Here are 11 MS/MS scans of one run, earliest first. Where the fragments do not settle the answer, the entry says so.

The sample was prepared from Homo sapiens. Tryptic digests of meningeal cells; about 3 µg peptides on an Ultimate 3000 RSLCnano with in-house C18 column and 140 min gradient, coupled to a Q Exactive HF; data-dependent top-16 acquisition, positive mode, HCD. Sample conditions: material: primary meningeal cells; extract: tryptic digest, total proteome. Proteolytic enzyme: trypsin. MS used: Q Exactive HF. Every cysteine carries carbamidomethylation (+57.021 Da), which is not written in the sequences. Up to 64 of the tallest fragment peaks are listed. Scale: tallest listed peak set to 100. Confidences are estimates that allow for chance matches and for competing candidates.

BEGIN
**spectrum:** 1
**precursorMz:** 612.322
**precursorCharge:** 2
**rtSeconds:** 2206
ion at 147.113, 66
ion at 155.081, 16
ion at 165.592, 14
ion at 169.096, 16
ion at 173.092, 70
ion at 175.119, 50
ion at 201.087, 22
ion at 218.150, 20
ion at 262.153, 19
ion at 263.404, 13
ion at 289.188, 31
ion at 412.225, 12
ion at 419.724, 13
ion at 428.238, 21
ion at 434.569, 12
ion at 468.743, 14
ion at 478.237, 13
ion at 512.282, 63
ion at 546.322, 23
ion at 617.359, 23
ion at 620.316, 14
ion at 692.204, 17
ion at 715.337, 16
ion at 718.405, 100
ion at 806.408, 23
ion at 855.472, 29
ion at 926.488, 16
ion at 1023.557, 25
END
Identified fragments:
  147.113 y1
  218.150 y2
  289.188 y3
  546.322 y6
  617.359 y7
  718.405 y8
  855.472 y9
  428.238 y9^2
  926.488 y10
  1023.557 y11
  512.282 y11^2
  201.087 b2
  419.724 y9-NH3^2
  173.092 a2
  169.096 internal PA
  478.237 internal PAHTA
Matches: {"AEPAHTAASVAAK": "99%"}
Molecular formula: C52H86N16O18
Cleavages seen: 9 of 12
From protein: Mitogen-activated protein kinase 7 (MAPK7, Q13164)
Protein positions: 23-35
Neutral mass: 1222.629 Da

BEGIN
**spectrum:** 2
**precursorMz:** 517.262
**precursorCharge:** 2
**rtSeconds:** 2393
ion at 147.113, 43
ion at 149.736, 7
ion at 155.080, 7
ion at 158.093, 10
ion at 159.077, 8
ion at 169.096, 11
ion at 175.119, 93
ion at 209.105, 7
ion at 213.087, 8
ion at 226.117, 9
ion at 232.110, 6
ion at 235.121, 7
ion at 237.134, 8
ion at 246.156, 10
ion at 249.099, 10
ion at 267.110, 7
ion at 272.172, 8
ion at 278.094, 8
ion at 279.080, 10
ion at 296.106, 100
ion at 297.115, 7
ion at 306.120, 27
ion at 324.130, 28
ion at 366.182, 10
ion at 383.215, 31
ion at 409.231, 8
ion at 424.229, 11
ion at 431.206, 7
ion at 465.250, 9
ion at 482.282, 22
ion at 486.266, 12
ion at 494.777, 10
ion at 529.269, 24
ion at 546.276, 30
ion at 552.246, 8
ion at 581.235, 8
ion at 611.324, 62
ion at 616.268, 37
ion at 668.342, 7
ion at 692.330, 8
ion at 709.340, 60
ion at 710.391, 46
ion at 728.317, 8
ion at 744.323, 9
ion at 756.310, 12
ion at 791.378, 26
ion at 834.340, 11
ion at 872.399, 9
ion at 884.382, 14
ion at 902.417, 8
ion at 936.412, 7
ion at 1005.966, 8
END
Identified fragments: no assignments
Matches: unassigned
Neutral mass: 1032.509 Da

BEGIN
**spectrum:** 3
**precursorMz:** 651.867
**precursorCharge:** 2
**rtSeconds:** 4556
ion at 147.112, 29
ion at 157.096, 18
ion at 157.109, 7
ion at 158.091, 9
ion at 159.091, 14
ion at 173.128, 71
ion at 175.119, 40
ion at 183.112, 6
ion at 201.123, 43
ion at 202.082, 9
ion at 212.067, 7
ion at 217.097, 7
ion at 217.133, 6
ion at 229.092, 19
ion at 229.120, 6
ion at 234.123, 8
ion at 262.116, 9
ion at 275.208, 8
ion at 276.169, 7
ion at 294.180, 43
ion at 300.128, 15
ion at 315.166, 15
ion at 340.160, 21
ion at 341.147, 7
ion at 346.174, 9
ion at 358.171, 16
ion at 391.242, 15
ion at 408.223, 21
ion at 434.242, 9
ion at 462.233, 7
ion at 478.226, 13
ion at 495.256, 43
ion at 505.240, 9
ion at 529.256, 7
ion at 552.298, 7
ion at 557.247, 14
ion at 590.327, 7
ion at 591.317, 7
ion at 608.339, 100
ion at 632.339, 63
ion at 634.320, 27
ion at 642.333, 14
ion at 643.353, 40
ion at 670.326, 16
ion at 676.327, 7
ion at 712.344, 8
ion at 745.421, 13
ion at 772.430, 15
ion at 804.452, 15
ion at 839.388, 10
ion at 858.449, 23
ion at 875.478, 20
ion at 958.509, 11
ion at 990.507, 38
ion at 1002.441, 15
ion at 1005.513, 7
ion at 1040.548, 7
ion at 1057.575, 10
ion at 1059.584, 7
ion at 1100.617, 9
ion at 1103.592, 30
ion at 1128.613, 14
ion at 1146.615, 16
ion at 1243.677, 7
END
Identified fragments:
  175.119 y1
  1059.584 y10
  1146.615 y11
  772.430 b8
  958.509 b9
  1057.575 b10
  1128.613 b11
  157.109 y1-H2O
  158.091 y1-NH3
  1040.548 b10-NH3
  1100.617 a11
  643.353 precursor-NH3^2
  159.091 W immonium
Matches: {"RSSGLTAVWVAR": "99%"}
Molecular formula: C57H95N19O16
Cleavages seen: 6 of 11
From protein: Coatomer subunit alpha (COPA, P53621)
Protein positions: 412-423
Neutral mass: 1301.719 Da

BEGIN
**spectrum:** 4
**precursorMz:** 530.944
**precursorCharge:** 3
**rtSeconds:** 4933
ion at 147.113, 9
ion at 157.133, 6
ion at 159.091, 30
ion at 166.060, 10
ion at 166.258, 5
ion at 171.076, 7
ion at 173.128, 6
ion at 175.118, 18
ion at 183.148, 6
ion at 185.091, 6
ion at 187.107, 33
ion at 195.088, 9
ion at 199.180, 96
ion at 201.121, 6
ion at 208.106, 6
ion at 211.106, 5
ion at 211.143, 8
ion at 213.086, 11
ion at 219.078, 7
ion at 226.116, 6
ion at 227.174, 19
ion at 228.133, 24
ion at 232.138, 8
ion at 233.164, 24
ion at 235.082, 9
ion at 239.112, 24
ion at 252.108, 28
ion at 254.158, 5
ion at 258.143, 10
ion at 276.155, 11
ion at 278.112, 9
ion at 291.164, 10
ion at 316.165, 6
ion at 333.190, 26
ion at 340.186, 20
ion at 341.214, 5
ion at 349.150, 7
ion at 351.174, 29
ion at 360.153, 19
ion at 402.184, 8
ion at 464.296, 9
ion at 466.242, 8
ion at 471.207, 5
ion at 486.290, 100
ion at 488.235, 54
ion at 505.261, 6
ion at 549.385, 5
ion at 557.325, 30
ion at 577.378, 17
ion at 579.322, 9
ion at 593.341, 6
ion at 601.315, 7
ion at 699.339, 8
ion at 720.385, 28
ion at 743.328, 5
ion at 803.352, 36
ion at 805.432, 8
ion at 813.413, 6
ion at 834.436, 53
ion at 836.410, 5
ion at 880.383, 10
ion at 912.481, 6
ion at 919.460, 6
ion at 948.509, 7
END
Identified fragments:
  147.113 y1
  333.190 y2
  593.341 y4
  919.460 y7
  252.108 b2
  351.174 b3
  488.235 b4
  601.315 b5
  316.165 y2-NH3
  235.082 b2-NH3
  471.207 b4-NH3
  360.153 internal PDF
  159.091 W immonium
Matches: {"NHVHIANPDFIWK": "99%"}
Molecular formula: C75H107N21O18
Cleavages seen: 8 of 12
From protein: Protein mono-ADP-ribosyltransferase PARP4 (PARP4, Q9UKK3)
Protein positions: 67-79
Neutral mass: 1589.810 Da

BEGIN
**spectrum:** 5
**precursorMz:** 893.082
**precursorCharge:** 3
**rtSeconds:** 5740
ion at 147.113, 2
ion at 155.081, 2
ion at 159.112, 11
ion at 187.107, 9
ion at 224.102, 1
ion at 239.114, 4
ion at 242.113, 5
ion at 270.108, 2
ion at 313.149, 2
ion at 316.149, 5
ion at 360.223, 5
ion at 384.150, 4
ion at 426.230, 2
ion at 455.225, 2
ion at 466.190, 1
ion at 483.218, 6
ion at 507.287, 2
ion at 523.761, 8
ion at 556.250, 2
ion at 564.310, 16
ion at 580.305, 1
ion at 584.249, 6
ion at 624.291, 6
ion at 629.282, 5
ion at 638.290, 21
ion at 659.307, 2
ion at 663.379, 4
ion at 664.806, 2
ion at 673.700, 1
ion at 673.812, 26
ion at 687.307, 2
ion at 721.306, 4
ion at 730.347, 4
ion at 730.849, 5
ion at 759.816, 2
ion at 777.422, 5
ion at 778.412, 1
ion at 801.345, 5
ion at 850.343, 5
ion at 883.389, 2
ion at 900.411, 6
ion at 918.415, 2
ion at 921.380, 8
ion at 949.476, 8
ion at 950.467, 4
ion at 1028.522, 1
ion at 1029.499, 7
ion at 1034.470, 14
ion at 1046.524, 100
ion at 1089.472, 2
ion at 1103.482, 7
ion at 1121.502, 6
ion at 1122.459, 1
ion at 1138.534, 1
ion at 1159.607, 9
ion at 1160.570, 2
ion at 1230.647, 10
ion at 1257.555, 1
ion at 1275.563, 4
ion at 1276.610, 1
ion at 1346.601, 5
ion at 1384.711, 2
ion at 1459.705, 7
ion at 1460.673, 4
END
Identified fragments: no assignments
Matches: no reliable match
Neutral mass: 2676.224 Da

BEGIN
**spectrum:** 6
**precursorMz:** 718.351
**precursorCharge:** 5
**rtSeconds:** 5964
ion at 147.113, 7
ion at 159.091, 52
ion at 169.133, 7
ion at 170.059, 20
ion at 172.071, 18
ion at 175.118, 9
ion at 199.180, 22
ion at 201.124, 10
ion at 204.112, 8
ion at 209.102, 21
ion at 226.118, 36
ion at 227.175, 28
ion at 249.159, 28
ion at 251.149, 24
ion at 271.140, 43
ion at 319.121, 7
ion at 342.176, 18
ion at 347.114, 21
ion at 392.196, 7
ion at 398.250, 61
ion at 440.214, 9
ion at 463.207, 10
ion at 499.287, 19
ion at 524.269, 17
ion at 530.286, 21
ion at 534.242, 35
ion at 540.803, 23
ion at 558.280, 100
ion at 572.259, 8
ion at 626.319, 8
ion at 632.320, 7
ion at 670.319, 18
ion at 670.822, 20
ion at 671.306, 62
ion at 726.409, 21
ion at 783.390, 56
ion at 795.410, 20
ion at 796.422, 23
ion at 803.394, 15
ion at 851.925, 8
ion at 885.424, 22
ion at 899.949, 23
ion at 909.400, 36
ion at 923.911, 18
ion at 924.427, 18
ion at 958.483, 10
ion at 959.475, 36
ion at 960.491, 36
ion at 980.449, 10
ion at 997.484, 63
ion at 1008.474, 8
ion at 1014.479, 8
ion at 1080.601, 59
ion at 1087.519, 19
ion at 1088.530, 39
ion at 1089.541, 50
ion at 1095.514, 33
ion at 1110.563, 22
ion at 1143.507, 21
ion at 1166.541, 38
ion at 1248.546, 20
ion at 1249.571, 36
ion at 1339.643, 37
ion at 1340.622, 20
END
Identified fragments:
  175.118 y1
  463.207 y3
  534.242 y4
  671.306 y5
  885.424 y7
  1014.479 y8
  1143.507 y9
  572.259 y9^2
  1339.643 y11
  670.319 y11^2
  923.911 y16^2
  398.250 b3
  558.280 b4
  783.390 b6
  392.196 b6^2
  997.484 b8
  1110.563 b9
  980.449 b8-NH3
  530.286 a4
  440.214 internal PQVD
  670.822 y11^2 isotope
Matches: {"RLQCPQVDLFYLHAPDHGTPVEETLHACQR": "90%"}
Molecular formula: C156H239N47O47S2
Cleavages seen: 14 of 29
From protein: Aflatoxin B1 aldehyde reductase member 2 (AKR7A2, O43488)
Protein positions: 129-158
Neutral mass: 3586.719 Da

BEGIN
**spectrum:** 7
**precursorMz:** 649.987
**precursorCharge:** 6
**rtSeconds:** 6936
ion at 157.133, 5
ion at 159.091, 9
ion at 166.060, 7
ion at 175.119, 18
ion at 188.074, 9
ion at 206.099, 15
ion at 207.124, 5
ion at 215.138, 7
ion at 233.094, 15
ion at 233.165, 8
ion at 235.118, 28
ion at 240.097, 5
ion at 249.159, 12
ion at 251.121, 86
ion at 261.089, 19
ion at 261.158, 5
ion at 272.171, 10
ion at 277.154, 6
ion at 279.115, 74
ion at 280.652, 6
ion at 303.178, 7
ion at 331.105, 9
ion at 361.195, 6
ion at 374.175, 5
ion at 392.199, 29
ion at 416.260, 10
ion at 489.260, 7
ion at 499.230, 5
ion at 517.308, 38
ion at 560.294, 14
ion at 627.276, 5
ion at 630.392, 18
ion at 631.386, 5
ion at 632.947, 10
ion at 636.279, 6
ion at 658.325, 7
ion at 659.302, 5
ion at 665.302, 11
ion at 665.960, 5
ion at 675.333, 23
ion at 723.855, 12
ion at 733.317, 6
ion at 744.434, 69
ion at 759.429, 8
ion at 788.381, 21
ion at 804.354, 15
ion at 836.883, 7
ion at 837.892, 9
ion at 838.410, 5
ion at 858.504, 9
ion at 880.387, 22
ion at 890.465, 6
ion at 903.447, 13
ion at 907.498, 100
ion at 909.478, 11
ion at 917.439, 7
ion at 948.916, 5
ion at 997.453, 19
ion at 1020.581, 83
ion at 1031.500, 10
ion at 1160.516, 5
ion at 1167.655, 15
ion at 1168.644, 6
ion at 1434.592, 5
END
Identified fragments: no assignments
Matches: not identified
Neutral mass: 3893.878 Da

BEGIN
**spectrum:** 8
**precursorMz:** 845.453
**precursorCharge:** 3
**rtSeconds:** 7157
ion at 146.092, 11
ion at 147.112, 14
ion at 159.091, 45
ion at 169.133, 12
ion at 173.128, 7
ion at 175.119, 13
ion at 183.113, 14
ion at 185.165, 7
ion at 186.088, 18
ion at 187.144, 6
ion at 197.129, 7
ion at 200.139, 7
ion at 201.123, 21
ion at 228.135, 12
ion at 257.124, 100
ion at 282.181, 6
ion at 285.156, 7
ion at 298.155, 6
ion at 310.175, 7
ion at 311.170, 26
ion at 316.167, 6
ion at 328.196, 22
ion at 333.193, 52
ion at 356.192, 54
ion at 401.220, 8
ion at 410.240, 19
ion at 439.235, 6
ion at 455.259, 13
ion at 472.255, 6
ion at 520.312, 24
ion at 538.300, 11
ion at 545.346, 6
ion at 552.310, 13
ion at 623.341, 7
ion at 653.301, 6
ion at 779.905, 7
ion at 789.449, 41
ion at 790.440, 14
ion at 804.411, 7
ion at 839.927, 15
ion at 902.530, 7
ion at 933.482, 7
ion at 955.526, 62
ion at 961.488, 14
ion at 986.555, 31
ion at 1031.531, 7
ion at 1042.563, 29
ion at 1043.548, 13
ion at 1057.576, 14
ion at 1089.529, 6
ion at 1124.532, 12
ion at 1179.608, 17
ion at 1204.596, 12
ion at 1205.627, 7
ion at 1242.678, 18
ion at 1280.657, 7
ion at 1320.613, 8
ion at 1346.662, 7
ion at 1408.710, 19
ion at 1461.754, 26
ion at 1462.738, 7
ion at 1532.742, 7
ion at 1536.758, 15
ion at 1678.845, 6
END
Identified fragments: no assignments
Matches: none found
Neutral mass: 2533.337 Da

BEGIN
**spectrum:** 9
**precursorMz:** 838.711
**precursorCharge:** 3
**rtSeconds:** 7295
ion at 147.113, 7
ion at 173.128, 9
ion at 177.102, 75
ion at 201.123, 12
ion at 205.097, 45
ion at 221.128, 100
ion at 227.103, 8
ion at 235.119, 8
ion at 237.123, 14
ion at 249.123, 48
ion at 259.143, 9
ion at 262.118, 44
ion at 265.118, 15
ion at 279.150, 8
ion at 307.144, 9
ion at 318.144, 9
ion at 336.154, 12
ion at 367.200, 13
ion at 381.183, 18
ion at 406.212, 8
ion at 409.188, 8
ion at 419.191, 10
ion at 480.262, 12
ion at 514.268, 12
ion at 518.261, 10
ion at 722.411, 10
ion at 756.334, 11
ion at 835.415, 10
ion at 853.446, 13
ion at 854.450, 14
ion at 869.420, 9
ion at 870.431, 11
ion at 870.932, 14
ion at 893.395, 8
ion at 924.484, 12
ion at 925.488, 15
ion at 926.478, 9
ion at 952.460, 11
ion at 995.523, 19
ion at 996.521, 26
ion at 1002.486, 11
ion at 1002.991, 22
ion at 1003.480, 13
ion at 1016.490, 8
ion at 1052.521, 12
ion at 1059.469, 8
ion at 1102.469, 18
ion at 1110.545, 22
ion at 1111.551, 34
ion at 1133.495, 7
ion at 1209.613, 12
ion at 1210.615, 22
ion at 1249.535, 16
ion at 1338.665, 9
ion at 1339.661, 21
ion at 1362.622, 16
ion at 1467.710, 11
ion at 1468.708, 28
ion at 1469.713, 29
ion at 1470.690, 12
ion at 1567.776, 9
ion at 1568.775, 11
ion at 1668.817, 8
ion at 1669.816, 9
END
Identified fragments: no assignments
Matches: unidentified
Neutral mass: 2513.111 Da

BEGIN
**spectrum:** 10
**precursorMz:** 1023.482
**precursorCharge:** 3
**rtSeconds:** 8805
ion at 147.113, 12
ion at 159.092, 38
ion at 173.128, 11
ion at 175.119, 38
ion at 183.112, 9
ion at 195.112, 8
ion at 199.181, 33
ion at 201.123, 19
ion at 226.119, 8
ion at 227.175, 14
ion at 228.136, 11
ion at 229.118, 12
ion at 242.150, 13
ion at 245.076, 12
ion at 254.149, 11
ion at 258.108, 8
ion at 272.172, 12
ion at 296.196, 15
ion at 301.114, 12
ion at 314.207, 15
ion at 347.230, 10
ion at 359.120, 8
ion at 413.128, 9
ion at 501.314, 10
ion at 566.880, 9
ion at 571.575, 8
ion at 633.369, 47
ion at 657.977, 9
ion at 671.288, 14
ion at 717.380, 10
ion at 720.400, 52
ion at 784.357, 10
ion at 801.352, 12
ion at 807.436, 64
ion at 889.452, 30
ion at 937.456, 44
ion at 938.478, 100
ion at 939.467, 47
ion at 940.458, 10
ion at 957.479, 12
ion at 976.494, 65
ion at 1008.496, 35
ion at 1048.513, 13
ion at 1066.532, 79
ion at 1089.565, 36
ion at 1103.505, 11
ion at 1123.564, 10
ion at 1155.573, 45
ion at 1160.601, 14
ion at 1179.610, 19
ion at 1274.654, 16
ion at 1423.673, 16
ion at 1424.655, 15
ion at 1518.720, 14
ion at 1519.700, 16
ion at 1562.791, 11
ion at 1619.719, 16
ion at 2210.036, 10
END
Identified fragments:
  175.119 y1
  633.369 y5
  720.400 y6
  807.436 y7
  938.478 y8
  1066.532 y9
  1179.610 y10
  1423.673 y12
  301.114 b3
  671.288 b6
  1048.513 y9-H2O
  413.128 b4-NH3
  801.352 b7-NH3
  201.123 internal VE-CO
  228.136 internal NL
  229.118 internal VE
  242.150 internal QI
  245.076 internal DE
  258.108 internal EQ
  359.120 internal NDE
  159.092 W immonium
Matches: {"ANDEQIFDWVEANLDEIQMSSPTFLR": "90%"}
Molecular formula: C135H202N34O46S
Cleavages seen: 10 of 25
From protein: Eukaryotic translation initiation factor 4 gamma 3 (EIF4G3, O43432)
Protein positions: 1439-1464
Neutral mass: 3067.424 Da

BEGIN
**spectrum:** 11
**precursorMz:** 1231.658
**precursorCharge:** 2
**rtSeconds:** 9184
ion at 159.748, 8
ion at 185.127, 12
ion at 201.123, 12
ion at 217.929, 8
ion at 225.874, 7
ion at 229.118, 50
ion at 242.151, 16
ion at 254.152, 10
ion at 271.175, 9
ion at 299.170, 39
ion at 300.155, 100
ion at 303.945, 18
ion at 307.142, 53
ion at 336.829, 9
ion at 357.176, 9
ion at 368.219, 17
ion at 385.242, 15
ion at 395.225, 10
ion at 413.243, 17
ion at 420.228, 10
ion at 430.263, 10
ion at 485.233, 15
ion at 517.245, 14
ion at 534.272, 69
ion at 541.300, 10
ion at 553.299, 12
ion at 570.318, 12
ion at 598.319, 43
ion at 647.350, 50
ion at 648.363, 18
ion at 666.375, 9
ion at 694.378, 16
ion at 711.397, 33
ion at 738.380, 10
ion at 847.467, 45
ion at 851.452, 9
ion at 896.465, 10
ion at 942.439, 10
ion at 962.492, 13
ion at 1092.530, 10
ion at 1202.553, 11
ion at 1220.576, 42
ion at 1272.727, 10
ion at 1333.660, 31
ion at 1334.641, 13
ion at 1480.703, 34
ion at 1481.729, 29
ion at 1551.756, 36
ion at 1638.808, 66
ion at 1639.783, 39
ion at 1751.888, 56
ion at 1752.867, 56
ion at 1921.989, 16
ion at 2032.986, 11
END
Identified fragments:
  307.142 y2
  420.228 y3
  534.272 y4
  647.350 y5
  847.467 y7
  962.492 y8
  1220.576 y10
  1333.660 y11
  1551.756 y13
  1638.808 y14
  1751.888 y15
  1921.989 y17
  229.118 b2
  300.155 b3
  413.243 b4
  541.300 b5
  598.319 b6
  711.397 b7
  517.245 y4-NH3
  1202.553 y10-H2O
  2032.986 y18-NH3
  395.225 b4-H2O
  694.378 b7-NH3
  201.123 a2
  385.242 a4
  185.127 internal AL
  242.151 internal LQ
  299.170 internal LQG
Matches: {"LDALQGILSAFLEEDSLLNICK": "90%"}
Molecular formula: C109H180N26O36S
Cleavages seen: 16 of 21
From protein: Coiled-coil domain-containing protein 43 (CCDC43, Q96MW1)
Protein positions: 57-78
Neutral mass: 2461.301 Da